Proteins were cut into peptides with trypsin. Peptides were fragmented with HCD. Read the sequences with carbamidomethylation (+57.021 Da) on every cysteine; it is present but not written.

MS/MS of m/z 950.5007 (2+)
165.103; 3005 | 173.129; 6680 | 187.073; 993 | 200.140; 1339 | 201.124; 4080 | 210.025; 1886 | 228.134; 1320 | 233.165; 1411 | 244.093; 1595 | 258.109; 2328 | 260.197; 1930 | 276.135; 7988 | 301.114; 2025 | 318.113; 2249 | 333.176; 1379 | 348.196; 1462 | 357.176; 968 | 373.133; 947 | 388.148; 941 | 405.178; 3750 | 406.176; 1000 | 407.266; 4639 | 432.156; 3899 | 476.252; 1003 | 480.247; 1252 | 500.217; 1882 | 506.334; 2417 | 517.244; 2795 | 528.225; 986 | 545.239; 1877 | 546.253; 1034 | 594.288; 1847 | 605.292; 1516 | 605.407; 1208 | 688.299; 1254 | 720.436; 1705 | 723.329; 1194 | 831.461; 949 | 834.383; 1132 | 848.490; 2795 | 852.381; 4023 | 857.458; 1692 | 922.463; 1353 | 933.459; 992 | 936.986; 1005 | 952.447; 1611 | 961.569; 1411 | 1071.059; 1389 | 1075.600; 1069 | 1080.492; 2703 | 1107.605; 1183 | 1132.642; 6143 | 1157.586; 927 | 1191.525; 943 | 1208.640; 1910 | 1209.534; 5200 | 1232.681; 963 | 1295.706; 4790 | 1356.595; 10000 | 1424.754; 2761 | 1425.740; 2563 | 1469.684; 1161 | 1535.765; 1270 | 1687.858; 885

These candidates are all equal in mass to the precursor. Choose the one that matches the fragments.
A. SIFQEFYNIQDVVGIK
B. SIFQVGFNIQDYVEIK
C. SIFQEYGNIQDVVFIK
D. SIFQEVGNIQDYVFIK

SIFQEYGNIQDVVFIK (C). Ion matches (b and y): 7 for A, 5 for B, 15 for C and 9 for D.

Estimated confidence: confident, 99%
Annotation: {"a2": 173.129, "b2": 201.124, "y2": 260.197, "b3": 348.196, "internal IQD": 357.176, "internal FQE": 405.178, "y3": 407.266, "b4": 476.252, "y4": 506.334, "b5": 605.292, "y5": 605.407, "y6": 720.436, "y7-NH3": 831.461, "y7": 848.490, "y8": 961.569, "y9": 1075.600, "y10": 1132.642, "y11": 1295.706, "y12": 1424.754, "y13-NH3": 1535.765}
Probably mixed in: MGENIFEEVEENFGEK (2+), giving b3 318.113, y3 333.176, b4 432.156, y4 480.247, b5 545.239, y5 594.288, y6 723.329, y7 852.381, y9 1080.492, y10 1209.534, y11 1356.595, y12 1469.684